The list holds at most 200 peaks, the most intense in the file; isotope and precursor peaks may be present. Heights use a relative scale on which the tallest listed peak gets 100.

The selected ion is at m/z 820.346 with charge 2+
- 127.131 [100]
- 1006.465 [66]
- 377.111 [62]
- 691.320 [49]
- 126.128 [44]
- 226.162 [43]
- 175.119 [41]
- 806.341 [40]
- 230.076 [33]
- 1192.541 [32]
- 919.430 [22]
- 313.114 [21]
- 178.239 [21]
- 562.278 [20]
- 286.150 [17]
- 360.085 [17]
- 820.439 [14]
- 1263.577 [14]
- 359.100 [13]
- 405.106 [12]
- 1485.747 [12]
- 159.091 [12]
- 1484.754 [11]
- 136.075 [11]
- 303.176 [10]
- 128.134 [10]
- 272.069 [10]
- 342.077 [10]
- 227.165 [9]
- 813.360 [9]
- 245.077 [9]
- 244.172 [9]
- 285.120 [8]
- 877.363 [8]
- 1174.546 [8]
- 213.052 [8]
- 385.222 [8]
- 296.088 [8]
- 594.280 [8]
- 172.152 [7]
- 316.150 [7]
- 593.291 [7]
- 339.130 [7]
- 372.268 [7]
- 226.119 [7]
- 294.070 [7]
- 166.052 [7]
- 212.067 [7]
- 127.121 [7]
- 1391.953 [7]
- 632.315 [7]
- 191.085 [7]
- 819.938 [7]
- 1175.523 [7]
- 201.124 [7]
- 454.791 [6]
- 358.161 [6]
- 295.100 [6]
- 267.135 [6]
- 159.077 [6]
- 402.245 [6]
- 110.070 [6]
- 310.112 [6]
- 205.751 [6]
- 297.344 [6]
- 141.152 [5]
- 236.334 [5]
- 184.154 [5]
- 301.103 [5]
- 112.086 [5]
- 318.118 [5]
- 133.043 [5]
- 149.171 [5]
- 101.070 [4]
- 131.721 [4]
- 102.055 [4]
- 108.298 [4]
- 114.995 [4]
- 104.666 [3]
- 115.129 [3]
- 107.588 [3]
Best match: DNM[Oxidation]AWSLDEC[Carbamidomethyl]VQR (firm, 99%)
PTMs: oxidation on M3 and carbamidomethylation on C10
Monoisotopic mass: 1638.6766 Da
Bonds covered: 11 of 12
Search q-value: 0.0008
From protein: Protein translocase subunit SecA (secA, A0AA45L3H3)
Position in protein: 186-198
Protein's organism: Actinosynnema pretiosum
Precursor neutral mass: 1638.677 Da
Order taken from the database: D1-N2
Labelled peaks: 1006.465 [y_8], 377.111 [b_3], 691.320 [y_5], 175.119 [y_1], 806.341 [y_6], 230.076 [b_2], 1192.541 [y_9], 919.430 [y_7], 313.114 [b_3-CH4SO], 562.278 [y_4], 286.150 [y_2-NH3], 360.085 [b_3-NH3], 1263.577 [y_10], 359.100 [b_3-H2O], 405.106 [DEC[Carbamidomethyl] internal], 159.091 [imm(W)], 303.176 [y_2], 245.077 [DE internal], 1174.546 [y_9-H2O], 213.052 [b_2-NH3], 385.222 [y_3-NH3], 316.150 [SLD internal], 212.067 [b_2-H2O], 1175.523 [y_9-NH3], 201.124 [SL internal], 358.161 [LDE internal], 402.245 [y_3], 112.086 [imm(R-NH3)], 133.043 [imm(C(cam))], 101.070 [imm(Q)], 102.055 [imm(E)]

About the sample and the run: The sample analysed here came from Actinosynnema pretiosum. Conditions of this sample: strain: ATCC 31280; material: mycelium cell lysate; genotype: wild type; extract: photoaffinity probe pull-down, streptavidin enrichment; tmt mix: dead-YNE control probe (126) and QG-YNE AP-3 probe (127). enzyme=trypsin. Instrument: Orbitrap Fusion Lumos, HCD.